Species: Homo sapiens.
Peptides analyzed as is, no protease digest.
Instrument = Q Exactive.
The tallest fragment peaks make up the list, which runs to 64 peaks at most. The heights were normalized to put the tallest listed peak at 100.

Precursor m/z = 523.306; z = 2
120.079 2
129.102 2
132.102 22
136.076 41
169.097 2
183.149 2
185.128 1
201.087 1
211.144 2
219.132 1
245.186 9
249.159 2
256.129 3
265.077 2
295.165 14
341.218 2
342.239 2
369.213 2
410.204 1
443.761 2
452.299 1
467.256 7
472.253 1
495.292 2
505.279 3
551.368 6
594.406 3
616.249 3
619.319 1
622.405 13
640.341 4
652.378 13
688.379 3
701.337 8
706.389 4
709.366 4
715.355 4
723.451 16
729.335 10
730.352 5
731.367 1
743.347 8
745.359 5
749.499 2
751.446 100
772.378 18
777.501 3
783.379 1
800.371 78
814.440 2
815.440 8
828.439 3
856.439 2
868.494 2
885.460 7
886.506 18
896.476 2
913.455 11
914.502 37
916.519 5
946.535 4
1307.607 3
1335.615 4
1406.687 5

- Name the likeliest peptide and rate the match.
  VPRVVAEYL, 99%

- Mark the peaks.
  132.10 y1, 136.08 immonium Y, 201.09 int. AE, 295.17 y2, 452.30 b4, 551.37 b5, 594.41 a6, 622.41 b6, 652.38 int. PRVVAE, 723.45 a7, 751.45 b7, 914.50 b8, 946.54 y8

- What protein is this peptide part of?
  Large ribosomal subunit protein mL43 (MRPL43, Q8N983), residues 72 to 80.

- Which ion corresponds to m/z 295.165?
  The ion y2 gives the peak at m/z 295.165; it corresponds to the last 2 residues (YL), charge 1+.